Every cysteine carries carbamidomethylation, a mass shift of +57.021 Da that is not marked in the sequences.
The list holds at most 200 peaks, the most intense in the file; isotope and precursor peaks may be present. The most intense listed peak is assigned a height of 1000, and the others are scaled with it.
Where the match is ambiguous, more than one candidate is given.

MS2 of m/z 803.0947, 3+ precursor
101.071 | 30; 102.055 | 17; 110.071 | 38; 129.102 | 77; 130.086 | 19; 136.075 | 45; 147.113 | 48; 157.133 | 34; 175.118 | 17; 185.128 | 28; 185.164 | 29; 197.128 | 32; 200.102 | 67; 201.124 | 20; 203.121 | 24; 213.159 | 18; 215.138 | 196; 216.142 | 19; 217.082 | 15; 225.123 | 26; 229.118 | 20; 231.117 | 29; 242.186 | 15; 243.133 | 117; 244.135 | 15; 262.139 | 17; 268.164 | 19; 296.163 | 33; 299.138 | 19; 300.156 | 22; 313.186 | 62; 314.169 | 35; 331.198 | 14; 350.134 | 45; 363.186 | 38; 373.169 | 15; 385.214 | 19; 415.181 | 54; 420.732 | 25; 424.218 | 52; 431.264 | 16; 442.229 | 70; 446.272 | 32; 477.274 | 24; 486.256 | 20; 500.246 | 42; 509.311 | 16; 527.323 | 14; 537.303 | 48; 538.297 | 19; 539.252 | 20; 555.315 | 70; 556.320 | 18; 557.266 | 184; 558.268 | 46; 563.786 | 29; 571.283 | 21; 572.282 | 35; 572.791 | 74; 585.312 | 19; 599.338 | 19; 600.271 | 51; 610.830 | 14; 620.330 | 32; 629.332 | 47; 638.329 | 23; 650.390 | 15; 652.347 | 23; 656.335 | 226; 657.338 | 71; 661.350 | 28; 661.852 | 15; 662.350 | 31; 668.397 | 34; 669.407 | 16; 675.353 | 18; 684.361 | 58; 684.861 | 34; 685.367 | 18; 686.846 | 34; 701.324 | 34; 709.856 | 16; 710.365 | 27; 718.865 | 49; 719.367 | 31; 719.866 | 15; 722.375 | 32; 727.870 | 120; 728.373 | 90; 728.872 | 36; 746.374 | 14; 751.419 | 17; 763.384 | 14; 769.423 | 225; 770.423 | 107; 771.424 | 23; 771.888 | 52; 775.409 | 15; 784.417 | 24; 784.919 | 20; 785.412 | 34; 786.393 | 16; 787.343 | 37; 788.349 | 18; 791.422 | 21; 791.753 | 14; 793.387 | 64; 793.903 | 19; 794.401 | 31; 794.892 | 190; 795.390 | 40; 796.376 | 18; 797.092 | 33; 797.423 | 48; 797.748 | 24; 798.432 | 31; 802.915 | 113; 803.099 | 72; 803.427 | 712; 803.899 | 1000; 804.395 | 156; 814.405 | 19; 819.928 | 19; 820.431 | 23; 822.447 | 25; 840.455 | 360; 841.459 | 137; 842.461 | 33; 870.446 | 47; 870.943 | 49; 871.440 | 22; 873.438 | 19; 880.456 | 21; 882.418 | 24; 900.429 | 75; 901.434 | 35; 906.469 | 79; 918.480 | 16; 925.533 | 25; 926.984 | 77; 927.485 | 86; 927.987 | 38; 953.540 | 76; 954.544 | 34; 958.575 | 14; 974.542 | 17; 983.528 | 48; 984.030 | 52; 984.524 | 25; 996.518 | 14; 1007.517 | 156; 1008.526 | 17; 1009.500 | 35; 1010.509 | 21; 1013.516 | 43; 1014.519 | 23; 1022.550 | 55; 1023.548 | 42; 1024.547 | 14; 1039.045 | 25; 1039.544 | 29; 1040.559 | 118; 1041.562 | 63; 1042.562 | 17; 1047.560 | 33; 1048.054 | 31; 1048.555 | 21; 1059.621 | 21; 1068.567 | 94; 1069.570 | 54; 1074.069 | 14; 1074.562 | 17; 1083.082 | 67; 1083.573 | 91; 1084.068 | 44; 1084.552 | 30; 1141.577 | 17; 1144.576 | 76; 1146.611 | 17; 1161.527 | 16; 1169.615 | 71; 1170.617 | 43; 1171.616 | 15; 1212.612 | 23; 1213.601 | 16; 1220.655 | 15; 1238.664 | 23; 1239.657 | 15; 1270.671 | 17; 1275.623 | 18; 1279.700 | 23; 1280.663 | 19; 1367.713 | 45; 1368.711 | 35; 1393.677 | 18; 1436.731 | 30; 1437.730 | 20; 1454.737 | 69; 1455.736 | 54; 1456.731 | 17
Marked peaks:
- y1 +K, 147.113
- y2 +D, 262.139
- y3 +T, 363.186
- y4 +H, 500.246
- y5 +G, 557.266
- y6 +V, 656.335
- y7 +I, 769.423
- y7 2+, 385.214
- y8 +A, 840.455
- y8 2+, 420.732
- y9 +I, 953.540
- y9 2+, 477.274
- y10 +D, 1068.567
- y11 +T, 1169.615
- y11 2+, 585.312
- y12 +T, 1270.671
- y13 +P, 1367.713
- y13 2+, 684.361
- y16 2+ +KED, 870.446
- y17 2+ +L, 926.984
- y18 2+ +I, 983.528
- y19 2+ +Q, 1047.560
- y20 2+ +A, 1083.082
- b2 +EL, 243.133
- b3 +A, 314.169
- b4 +Q, 442.229
- b5 +I, 555.315
- b6 +L, 668.397
- b8 +KE, 925.533
- b9 +D, 1040.559
- b11 +PT, 1238.664
- b13 +TD, 1454.737
- b13 2+, 727.870
- b14 2+ +I, 784.417
- b15 2+ +A, 819.928
- y1-H2O, 129.102
- y1-NH3, 130.086
- y5-H2O, 539.252
- y6-H2O, 638.329
- y8-H2O, 822.447
- y13-H2O 2+, 675.353
- y17-NH3 2+, 918.480
- y19-NH3 2+, 1039.045
- y20-H2O 2+, 1074.069
- b2-H2O, 225.123
- b3-H2O, 296.163
- b4-H2O, 424.218
- b5-H2O, 537.303
- b6-H2O, 650.390
- b9-H2O, 1022.550
- b11-H2O, 1220.655
- b11-H2O 2+, 610.830
- b12-H2O 2+, 661.350
- b13-H2O, 1436.731
- b13-H2O 2+, 718.865
- b14-H2O 2+, 775.409
- a1, 102.055
- a2, 215.138
- prec-H2O 3+, 797.092
- prec 3+, 803.099
- internal LA-CO, 157.133
- internal LA, 185.128
- internal IV-CO, 185.164
- internal AQ, 200.102
- internal DI-CO, 201.124
- internal IV, 213.159
- internal TD, 217.082
- internal DI, 229.118
- internal LK, 242.186
- internal PTT, 300.156
- internal LAQ, 313.186
- internal KED, 373.169
- internal DPTT, 415.181
- internal LKED, 486.256
- Imm-Q, 101.071
- Imm-H, 110.071
- a2 isotope, 216.142
- b2 isotope, 244.135
- b5 isotope, 556.320
- y5 isotope, 558.268
- y6 isotope, 657.338
- b12-H2O 2+ isotope, 661.852
- y13 2+ isotope, 684.861
- y13 2+ 2nd isotope, 685.367
- b13-H2O 2+ isotope, 719.367
- b13-H2O 2+ 2nd isotope, 719.866
- b13 2+ isotope, 728.373
- b13 2+ 2nd isotope, 728.872
- y7 isotope, 770.423
- y7 2nd isotope, 771.424
- b14 2+ isotope, 784.919
- prec-H2O 3+ isotope, 797.423
- b15 2+ isotope, 820.431
- y8 isotope, 841.459
- y8 2nd isotope, 842.461
- y16 2+ isotope, 870.943
- y16 2+ 2nd isotope, 871.440
- y17 2+ isotope, 927.485
- y17 2+ 2nd isotope, 927.987
- y9 isotope, 954.544
- y18 2+ isotope, 984.030
- y18 2+ 2nd isotope, 984.524
- b9-H2O isotope, 1023.548
- b9-H2O 2nd isotope, 1024.547
- y19-NH3 2+ isotope, 1039.544
- b9 isotope, 1041.562
- b9 2nd isotope, 1042.562
- y19 2+ isotope, 1048.054
- y19 2+ 2nd isotope, 1048.555
- y10 isotope, 1069.570
- y20-H2O 2+ isotope, 1074.562
- y11 isotope, 1170.617
- y11 2nd isotope, 1171.616
- b11 isotope, 1239.657
- y13 isotope, 1368.711
- b13-H2O isotope, 1437.730
- b13 isotope, 1455.736
- b13 2nd isotope, 1456.731
Peptide call: ELAQILKEDPTTDIAIVGHTDK (prob. 99%)
PTMs: none
Bond coverage: 19 of 21
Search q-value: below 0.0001
Residues whose order the peaks leave open: E1-L2, K7-E8
Apparently also in the isolation window: YADLHTIMTDAISR/2 at m/z 803.90, with y1 175.118, b3 350.134, y4 446.272, y6 662.350, b6 701.324, y7 793.387, b7 814.405, y8 906.469, y9 1007.517, y10 1144.576, b10 1161.527

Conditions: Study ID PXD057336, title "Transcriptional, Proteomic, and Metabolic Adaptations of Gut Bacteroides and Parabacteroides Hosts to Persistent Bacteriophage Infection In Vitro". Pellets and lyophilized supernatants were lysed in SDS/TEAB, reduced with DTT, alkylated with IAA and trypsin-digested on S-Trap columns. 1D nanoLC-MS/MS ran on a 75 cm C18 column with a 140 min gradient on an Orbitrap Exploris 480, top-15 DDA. The peptides result from digestion with trypsin. Tandem mass spectra were obtained on Orbitrap Exploris 480 by means of HCD fragmentation.